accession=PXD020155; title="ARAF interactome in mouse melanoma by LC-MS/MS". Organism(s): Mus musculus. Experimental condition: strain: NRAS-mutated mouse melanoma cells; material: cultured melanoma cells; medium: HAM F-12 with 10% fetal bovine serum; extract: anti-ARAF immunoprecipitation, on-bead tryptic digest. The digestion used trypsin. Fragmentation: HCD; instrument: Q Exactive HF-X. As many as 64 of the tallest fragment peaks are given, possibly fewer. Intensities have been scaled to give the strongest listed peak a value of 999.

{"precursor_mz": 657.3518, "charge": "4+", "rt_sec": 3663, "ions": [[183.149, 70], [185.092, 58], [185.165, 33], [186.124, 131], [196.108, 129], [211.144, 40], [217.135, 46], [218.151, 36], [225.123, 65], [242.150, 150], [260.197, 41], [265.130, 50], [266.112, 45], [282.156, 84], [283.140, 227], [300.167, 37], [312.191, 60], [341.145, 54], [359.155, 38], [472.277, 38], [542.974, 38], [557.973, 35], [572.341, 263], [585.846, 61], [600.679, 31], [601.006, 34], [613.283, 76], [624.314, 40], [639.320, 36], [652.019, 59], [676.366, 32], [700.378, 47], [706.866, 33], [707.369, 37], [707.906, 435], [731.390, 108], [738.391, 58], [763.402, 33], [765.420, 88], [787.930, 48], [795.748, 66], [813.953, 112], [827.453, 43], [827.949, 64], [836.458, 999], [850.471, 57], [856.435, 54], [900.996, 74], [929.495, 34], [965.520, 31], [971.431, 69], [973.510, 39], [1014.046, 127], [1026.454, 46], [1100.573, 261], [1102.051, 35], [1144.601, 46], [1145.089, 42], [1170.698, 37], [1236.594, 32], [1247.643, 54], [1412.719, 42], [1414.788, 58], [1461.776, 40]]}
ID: LQPSSSPETGLDPFPSRILKEEAK [probable, 90%]
Calculated mass: 2625.3650 Da
Bonds covered: 10 of 23
Species: Mus musculus
Observed mass: 2625.378 Da
Order taken from the database: L1-Q2, G10-L11, P13-F14, P15-E22, A23-K24
Explained peaks: {"218.151": "y2", "225.123": "b2-NH3", "242.150": "b2", "359.155": "internal PSSS", "472.277": "y12+++", "585.846": "y10++", "601.006": "y16+++", "613.283": "internal PETGLD", "676.366": "y18+++", "700.378": "y6-NH3", "707.906": "y12++", "763.402": "y21+++", "765.420": "y13++", "795.748": "y22+++", "850.471": "y15++", "900.996": "y16++", "965.520": "y17++", "1014.046": "y18++", "1144.601": "y21++", "1170.698": "y10", "1414.788": "y12"}